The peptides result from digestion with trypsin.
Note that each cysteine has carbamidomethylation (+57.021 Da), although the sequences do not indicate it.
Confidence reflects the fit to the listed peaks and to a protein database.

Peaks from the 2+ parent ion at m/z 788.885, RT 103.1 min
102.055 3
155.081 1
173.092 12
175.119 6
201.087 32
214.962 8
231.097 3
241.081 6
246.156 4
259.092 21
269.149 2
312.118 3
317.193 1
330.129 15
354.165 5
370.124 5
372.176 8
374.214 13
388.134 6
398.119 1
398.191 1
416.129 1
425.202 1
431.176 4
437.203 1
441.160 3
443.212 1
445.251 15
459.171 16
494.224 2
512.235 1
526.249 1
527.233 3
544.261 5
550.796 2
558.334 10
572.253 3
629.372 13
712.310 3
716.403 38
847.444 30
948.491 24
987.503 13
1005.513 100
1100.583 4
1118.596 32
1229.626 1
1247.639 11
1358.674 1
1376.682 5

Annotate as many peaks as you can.
102.055 imm E, 173.092 a2, 175.119 y1, 201.087 b2, 231.097 internal EE-CO, 241.081 internal EE-H2O, 246.156 y2, 259.092 internal EE, 312.118 b3-H2O, 317.193 y3, 330.129 b3, 354.165 internal EEL-H2O, 370.124 internal EEE-H2O, 372.176 internal EEL, 374.214 y4, 388.134 internal EEE, 431.176 a4, 441.160 b4-H2O, 445.251 y5, 459.171 b4, 544.261 a5, 550.796 y12-H2O++, 558.334 y6, 572.253 b5, 629.372 y7, 712.310 b7-H2O, 716.403 y8, 847.444 y9, 948.491 y10, 987.503 y11-H2O, 1005.513 y11, 1100.583 y12-H2O, 1118.596 y12, 1229.626 y13-H2O, 1247.639 y13, 1358.674 y14-H2O, 1376.682 y14

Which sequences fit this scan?
  AEEELGTMSAIAGAAR (confident, 99%)

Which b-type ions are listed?
b2, b3, b4 and b5.